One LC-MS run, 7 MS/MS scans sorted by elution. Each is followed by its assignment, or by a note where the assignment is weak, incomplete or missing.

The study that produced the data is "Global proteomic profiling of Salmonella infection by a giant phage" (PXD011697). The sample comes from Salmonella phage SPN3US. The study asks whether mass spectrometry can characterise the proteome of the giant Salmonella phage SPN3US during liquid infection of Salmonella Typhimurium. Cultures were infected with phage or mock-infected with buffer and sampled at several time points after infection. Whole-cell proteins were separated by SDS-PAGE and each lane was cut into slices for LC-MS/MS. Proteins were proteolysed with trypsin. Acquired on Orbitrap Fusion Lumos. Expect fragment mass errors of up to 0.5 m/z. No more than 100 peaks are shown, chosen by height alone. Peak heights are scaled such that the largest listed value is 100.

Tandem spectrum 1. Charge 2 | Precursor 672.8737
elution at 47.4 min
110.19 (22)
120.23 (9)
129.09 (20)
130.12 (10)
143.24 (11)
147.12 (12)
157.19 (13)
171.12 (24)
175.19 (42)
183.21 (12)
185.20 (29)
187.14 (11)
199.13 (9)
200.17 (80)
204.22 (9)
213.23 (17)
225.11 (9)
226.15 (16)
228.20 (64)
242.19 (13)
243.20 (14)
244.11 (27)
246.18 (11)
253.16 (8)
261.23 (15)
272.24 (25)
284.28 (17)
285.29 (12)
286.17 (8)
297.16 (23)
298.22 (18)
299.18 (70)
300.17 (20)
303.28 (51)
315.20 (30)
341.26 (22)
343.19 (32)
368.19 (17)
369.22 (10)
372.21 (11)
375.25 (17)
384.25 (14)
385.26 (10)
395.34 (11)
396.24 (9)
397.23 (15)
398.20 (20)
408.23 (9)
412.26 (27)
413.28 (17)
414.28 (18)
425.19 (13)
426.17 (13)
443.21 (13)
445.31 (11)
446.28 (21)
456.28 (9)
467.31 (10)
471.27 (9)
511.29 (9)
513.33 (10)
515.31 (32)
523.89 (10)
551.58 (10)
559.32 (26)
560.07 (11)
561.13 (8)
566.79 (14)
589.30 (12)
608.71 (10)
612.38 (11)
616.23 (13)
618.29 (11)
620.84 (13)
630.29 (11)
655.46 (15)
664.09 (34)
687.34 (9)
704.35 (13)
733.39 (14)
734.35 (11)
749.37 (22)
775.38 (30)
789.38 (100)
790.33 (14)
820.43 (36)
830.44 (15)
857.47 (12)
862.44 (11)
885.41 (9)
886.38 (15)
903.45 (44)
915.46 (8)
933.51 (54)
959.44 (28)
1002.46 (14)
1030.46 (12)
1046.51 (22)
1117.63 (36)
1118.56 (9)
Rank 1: NIAIIAHVDH(cam)GK, low or NIAIIAHVD(cam)HGK, very low or NIAIIAH(cam)VDHGK, very low or NIAIIAHVDHGK(cam), very low
The fragments leave the site open.
Observed mass: 1343.733 Da
Fragment assignments under the best match: imm H 110.19; y1-H2O 129.09; y1 147.12; y2-NH3 187.14; a2 200.17; y2 204.22; b2 228.20; b3 299.18; y6++ 375.25; a4 384.25; y3 398.20; b4 412.26; y8++ 467.31; y4 513.33; y9++ 523.89; y10++ 559.32; y5 612.38; prec-H2O++ 664.09; b7 733.39; y6 749.37; y7 820.43; y8-H2O 915.46; y8 933.51; y9 1046.51; y10 1117.63; y10 iso1 1118.56

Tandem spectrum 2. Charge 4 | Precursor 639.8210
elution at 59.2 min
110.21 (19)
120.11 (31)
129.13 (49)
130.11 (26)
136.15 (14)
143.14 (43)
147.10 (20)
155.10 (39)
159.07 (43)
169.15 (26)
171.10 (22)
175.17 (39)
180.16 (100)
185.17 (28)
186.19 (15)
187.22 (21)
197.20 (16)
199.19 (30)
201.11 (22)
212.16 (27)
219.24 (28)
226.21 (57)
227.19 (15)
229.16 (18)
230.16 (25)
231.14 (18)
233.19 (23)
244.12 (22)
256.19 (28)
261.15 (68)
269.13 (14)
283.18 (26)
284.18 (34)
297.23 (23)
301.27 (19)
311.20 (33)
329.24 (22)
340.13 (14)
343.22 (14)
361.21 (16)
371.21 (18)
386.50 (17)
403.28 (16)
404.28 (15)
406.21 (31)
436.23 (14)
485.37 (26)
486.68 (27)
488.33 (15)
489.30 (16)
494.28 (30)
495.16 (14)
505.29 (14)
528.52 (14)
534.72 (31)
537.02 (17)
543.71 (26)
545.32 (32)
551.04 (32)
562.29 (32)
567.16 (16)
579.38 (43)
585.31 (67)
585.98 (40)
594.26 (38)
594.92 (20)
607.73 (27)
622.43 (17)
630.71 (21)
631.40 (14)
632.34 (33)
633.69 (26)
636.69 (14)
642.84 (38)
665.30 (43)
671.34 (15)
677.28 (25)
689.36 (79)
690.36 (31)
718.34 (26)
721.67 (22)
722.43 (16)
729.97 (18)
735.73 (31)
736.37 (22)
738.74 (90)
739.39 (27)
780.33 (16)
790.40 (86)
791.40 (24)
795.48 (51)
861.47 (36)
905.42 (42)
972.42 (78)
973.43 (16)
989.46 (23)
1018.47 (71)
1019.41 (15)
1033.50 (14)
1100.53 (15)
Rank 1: VETHNHPTAISPWPGAATGSGGE(me)IR, fairly high
Backbone bonds with an ion: 15 of 24
Observed mass: 2555.255 Da
Fragment assignments: imm H 110.21; imm W 159.07; y1 175.17; a2 201.11; b2 229.16; y4 488.33; b9++ 494.28; y12++ 543.71; y5 545.32; b10++ 551.04; b11++ 594.26; y6 632.34; b12++ 642.84; y7-H2O or b20+++ 671.34; y7 689.36; y7 iso1 690.36; b6 718.34; b13++ 735.73; y8 790.40; y8 iso1 791.40; y9 861.47; y11 989.46; b10 1100.53

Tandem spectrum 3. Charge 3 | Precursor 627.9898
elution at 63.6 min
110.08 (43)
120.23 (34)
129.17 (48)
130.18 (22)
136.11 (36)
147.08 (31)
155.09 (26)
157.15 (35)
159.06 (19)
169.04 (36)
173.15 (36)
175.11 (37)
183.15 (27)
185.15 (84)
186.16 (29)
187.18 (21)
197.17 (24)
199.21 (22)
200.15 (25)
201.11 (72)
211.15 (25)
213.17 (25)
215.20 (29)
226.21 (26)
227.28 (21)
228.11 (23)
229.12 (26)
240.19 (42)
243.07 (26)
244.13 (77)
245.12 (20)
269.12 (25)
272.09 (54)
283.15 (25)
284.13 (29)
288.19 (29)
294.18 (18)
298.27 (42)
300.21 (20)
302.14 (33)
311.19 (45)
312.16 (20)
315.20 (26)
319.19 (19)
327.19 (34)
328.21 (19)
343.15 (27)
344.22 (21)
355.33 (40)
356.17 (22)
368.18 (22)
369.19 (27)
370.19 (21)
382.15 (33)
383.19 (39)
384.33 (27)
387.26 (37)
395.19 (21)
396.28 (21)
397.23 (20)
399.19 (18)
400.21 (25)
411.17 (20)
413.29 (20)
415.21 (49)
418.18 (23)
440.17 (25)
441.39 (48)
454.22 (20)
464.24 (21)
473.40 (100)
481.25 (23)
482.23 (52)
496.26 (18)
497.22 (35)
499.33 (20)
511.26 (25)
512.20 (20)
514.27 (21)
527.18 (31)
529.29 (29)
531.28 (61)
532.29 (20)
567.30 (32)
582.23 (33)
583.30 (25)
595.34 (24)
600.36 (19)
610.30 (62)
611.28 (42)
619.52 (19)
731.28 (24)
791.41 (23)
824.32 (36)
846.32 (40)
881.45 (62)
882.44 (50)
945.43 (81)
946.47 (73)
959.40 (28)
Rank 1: AEAAPAAAGGGIPGM(ox)LPW(kyn)PK, fairly high
Backbone bonds with an ion: 11 of 19
Observed mass: 1880.948 Da
Fragment assignments: y1 147.08; a2 173.15; b2 201.11; y2 or a3 244.13; b3 272.09; b4 343.15; y6++ 396.28; b5 440.17; y8++ 473.40; b6 511.26; y4-NH3 514.27; y4 531.28; y4 iso1 532.29; b7 582.23; y6 791.41; b11 824.32; y8 945.43

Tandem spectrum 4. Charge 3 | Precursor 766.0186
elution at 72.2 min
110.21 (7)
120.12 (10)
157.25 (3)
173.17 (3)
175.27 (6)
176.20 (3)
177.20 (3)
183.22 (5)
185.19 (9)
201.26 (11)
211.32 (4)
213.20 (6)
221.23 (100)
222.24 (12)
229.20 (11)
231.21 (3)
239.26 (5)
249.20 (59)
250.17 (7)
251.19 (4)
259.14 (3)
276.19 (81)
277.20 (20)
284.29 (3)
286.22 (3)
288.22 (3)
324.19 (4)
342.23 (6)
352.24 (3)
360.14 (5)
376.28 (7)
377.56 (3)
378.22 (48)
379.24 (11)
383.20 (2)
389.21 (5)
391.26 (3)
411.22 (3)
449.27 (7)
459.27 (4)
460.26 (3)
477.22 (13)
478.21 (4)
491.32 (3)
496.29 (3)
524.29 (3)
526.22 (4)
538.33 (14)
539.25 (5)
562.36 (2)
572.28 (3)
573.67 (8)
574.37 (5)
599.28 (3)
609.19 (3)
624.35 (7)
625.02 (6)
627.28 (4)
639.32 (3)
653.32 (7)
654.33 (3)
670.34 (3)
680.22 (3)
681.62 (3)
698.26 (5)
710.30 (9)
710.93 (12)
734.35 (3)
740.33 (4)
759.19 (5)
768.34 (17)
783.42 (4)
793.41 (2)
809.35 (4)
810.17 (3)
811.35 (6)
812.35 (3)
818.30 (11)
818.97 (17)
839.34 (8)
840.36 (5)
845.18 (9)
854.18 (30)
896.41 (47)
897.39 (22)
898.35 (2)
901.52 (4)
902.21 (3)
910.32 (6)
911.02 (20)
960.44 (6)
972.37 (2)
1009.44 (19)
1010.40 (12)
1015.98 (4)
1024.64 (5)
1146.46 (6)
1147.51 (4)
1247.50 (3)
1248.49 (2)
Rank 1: TFEVLATN(deam)GDTHLGGEDFDTR, fairly high
Backbone bonds with an ion: 16 of 20
Observed mass: 2295.034 Da
Fragment assignments: imm F 120.12; y1 175.27; a2 221.23; b2 249.20; y2-NH3 259.14; y2 276.19; b3-H2O 360.14; b3 378.22; b3 iso1 379.24; y3 391.26; b4-H2O 459.27; b4 477.22; b4 iso1 478.21; y4 538.33; y4 iso1 539.25; y10++ 573.67; y11++ 624.35; y5 653.32; y5 iso1 654.33; y13++ 710.30; y15++ 818.30; y7 839.34; y7 iso1 840.36; y16++ 854.18; y8 896.41; y8 iso1 897.39; y9 1009.44; y9 iso1 1010.40; y19++ 1024.64; y10 1146.46; y10 iso1 1147.51; y11 1247.50; y11 iso1 1248.49

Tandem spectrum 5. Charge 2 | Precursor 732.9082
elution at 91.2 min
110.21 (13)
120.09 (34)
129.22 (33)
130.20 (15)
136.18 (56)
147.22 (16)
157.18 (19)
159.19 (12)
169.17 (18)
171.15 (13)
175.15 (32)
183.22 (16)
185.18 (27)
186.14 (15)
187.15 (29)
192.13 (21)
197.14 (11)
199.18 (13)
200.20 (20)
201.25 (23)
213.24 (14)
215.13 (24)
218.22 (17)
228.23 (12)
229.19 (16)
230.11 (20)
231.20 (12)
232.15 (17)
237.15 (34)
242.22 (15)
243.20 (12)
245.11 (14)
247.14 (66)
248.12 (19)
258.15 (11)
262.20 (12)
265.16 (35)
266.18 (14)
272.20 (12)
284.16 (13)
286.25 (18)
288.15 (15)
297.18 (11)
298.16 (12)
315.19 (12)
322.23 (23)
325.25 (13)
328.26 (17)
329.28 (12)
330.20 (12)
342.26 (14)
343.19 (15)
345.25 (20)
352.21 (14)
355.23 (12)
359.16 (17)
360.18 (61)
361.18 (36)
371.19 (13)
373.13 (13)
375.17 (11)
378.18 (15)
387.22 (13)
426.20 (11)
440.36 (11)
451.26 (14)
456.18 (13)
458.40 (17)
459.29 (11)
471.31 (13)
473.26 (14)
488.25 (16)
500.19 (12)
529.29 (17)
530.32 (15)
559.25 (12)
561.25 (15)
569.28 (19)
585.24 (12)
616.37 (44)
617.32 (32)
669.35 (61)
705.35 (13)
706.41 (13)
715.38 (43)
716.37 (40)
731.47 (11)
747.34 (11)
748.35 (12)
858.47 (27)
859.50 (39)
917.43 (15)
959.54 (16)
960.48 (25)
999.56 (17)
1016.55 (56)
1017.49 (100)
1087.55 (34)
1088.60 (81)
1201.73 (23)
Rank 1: YTLAGTE(me)VSALLGR, fairly high
Backbone bonds with an ion: 12 of 13
Observed mass: 1463.802 Da
Fragment assignments: y1 175.15; y2-NH3 215.13; y2 232.15; a2 237.15; b2-H2O 247.14; b2 265.16; y3 345.25; b3-H2O 360.18; b3 378.18; y4 458.40; b5-H2O 488.25; y5 529.29; y6 616.37; y7 715.38; y8 858.47; y9 959.54; y10-NH3 999.56; y10 1016.55; y11 1087.55

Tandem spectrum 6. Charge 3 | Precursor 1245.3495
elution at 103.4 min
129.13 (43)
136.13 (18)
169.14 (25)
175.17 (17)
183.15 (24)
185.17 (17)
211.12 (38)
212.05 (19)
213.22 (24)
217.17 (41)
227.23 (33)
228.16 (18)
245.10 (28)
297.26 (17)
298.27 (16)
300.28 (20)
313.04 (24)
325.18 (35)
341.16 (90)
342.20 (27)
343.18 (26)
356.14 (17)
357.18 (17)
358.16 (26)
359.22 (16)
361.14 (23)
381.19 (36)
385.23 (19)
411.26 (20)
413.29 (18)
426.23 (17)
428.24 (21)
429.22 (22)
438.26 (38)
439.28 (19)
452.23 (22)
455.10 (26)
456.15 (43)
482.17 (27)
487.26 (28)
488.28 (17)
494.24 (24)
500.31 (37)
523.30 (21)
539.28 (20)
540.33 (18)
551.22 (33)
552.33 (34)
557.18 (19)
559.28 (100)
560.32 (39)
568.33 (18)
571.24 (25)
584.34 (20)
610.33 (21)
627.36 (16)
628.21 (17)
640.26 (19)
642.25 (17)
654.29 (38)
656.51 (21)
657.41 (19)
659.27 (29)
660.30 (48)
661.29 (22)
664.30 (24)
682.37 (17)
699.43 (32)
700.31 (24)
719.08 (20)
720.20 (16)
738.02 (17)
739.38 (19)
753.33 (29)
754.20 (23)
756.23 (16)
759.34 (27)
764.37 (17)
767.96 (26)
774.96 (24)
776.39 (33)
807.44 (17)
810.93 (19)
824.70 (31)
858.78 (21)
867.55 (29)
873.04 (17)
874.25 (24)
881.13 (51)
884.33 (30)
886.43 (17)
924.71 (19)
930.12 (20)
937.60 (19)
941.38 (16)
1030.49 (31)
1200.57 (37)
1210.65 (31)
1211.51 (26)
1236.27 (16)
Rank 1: KITLQN(deam)GKLNVPENPIIPFIEGDGIGVDVTPAMLK with an M+2 precursor, fairly high
Backbone bonds with an ion: 16 of 34
Observed mass: 3733.027 Da (M+2 peak)
Fragment assignments: y1-H2O 129.13; b3-H2O 325.18; a4 428.24; b4 456.15; y9++ 487.26; y5 559.28; y5 iso1 560.32; b5 584.34; y6-H2O 642.25; b12++ 654.29; y6 660.30; y6 iso1 661.29; b6 699.43; b13++ 719.08; y7 759.34; b14++ 776.39; b15++ 824.70; b16++ or y17++ 881.13; b8 884.33; y18++ 930.12; b17++ 937.60; y10 1030.49; y12 1200.57; b11 1210.65; b11 iso1 1211.51

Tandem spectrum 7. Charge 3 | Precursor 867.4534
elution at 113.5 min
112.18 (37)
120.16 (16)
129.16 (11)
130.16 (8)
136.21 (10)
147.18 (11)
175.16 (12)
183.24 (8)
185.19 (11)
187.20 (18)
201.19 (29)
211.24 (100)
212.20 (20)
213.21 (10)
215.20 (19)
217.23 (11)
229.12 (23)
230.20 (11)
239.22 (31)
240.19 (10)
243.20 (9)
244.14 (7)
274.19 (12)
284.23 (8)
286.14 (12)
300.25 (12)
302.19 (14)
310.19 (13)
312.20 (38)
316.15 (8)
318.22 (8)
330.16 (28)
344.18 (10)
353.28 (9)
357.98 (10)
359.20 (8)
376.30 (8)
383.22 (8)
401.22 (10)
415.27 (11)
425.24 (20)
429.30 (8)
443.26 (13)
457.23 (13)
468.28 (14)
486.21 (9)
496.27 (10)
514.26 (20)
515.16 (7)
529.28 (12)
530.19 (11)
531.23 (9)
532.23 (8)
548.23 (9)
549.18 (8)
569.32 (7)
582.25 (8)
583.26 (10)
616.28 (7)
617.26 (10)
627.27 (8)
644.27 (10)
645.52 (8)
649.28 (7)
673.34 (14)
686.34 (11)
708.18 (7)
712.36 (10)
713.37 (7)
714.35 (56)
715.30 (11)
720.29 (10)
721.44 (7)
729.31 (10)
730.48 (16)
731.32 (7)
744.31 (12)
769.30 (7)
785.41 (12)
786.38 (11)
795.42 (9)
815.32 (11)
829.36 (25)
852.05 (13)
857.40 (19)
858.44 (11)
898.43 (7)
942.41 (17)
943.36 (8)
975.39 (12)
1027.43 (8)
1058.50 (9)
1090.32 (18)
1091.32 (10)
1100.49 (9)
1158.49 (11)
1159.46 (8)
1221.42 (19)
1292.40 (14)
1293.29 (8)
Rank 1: (+26)-VINDNFGIIEGLMTTVHATTATQK, fairly high
Backbone bonds with an ion: 13 of 23
Observed mass: 2599.338 Da
Fragment assignments: imm F 120.16; y1 147.18; a2 211.24; b2 239.22; b3 353.28; y3 376.30; y4-H2O or y8++ 429.30; b4 468.28; y5 548.23; b5 582.25; y6 649.28; y7 720.29; b6 729.31; y14++ 730.48; b7-NH3 769.30; y8 857.40; y8 iso1 858.44; b19++ 1027.43; y11 1158.49; y11 iso1 1159.46